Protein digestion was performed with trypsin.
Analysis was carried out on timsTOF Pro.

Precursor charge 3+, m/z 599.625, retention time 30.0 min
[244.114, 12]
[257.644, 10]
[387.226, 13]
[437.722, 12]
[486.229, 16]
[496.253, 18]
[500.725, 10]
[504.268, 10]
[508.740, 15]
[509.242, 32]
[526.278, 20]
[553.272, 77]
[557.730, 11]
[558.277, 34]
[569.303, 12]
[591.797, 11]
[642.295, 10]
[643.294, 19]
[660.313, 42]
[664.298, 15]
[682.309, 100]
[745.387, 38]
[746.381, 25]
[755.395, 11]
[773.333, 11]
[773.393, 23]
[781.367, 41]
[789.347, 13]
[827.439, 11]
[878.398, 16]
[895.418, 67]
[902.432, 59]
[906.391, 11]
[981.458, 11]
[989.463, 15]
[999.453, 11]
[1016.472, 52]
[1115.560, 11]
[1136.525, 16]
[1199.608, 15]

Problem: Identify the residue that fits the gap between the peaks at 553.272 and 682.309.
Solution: Taking the difference yields 129.037, in agreement with glutamate (E), residue mass 129.043.

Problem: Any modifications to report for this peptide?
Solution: Yes, namely oxidation on M5.

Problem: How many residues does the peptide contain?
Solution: Peptide length = 15 residues.

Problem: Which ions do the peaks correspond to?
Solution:
496.253 → y4
553.272 → y5
682.309 → y6
781.367 → y7
895.418 → y8
660.313 → b5
773.393 → b6
902.432 → b7
1016.472 → b8
508.740 → b8^2
1115.560 → b9
558.277 → b9^2
664.298 → y6-H2O
878.398 → y8-NH3
642.295 → b5-H2O
643.294 → b5-NH3
755.395 → b6-H2O
999.453 → b8-NH3

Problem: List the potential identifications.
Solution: IRNEM(ox)LENVEGGYTR
ID confidence: 99%